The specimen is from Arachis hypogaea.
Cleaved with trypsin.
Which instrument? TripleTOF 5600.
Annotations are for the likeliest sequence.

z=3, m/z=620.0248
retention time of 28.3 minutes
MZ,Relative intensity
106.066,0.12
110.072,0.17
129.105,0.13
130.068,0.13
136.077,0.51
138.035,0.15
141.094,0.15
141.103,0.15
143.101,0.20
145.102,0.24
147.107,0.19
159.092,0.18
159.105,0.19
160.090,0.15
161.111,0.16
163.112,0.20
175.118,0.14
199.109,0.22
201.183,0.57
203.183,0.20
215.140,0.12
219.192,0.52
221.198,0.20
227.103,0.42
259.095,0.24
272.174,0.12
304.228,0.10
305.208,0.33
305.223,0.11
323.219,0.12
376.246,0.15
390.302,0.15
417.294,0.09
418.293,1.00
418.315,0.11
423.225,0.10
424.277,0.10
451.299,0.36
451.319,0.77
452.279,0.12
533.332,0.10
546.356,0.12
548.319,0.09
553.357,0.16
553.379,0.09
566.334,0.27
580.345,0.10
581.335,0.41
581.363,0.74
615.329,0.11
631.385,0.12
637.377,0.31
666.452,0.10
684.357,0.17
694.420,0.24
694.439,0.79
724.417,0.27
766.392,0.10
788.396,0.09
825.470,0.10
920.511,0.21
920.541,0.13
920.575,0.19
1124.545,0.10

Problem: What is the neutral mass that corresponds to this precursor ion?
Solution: Neutral mass: 1857.053 Da; formula: (m/z − 1.00728) × 3.

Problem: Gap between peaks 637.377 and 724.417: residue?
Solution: Subtraction gives 87.040, which matches the residue mass of serine (S) (87.032).

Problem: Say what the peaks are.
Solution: 451.32 y1, 566.33 y2, 637.38 y3, 724.42 y4, 825.47 y5, 418.29 b1, 581.36 b2, 694.44 b3, 920.54 b5, 390.30 a1, 553.36 a2, 666.45 a3, 136.08 immonium Y

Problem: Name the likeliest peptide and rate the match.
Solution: [+304.2054]-LYLPEITSADK[+304.2054]
Probability: 99%
Alternatives: none close

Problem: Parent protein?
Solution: Alpha/beta hydrolase fold-3 domain-containing protein (Ahy_A08g040595, A0A445BZP8), residues 66 to 76; number of other genes with the same peptide: 1.